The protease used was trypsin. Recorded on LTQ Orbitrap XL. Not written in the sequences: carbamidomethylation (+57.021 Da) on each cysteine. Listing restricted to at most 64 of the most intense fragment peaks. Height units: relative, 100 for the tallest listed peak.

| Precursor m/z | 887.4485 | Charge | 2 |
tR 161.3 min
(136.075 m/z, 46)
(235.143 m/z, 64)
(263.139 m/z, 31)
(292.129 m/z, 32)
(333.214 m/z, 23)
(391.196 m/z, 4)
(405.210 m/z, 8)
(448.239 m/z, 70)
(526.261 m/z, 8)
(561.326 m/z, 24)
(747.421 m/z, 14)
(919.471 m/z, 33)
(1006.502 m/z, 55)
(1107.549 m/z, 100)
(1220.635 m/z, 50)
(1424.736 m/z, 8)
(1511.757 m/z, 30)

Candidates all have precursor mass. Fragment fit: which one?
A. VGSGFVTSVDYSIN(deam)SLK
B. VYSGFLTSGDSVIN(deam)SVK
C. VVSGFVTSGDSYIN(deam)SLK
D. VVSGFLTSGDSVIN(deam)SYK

B. Matched b and y ions stand at 0 for A, 11 for B, 0 for C and 0 for D.

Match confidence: 0.99
Annotated peaks:
333.214 → y3+
448.239 → y4+
561.326 → y5+
747.421 → y7+
919.471 → y9+
1006.502 → y10+
1107.549 → y11+
1220.635 → y12+
1424.736 → y14+
1511.757 → y15+
263.139 → b2+
235.143 → a2+
292.129 → int. SGF
405.210 → int. SGFL
136.075 → Y immonium